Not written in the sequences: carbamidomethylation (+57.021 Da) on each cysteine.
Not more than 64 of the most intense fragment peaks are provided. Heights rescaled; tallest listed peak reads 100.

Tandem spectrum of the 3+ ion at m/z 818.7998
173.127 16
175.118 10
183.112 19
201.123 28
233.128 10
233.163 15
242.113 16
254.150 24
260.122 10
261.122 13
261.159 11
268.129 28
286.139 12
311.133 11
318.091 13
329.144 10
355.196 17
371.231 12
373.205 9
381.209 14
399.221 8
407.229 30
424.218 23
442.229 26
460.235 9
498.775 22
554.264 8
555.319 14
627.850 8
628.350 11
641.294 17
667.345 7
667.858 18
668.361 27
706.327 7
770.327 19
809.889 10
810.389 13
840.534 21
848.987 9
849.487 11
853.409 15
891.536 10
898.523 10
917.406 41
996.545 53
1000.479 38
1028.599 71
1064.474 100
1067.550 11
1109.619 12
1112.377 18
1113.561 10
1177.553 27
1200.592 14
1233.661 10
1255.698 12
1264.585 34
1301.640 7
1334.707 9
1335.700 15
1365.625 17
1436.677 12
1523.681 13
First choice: SPTIPYVGTISEQLKPGSLIVVR
Confidence: 90%
Runners-up: none in contention
Modified residues: none | Molecular formula: C112H188N28O33 | Bonds covered: 6 of 22 | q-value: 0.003 | Protein match: Galectin (Lgals8, G3HWD9)
Fragment matches: 175.12: y1, 268.13: b3-H2O, 286.14: b3, 381.21: b4-H2O, 399.22: b4, 840.53: y8, 848.99: y16(2+), 849.49: y16(2+) 13C, 898.52: y17(2+), 1028.60: y19(2+)

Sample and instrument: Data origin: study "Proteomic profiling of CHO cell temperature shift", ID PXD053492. The sample was sourced from Cricetulus griseus. Conditions of this sample: strain: CHO-K1 (monoclonal antibody producing); material: cells; medium: SFM-II; treatment: 37 °C (no shift). Enzymatic digestion was performed using trypsin. Note that the data were acquired on Orbitrap Eclipse with HCD fragmentation.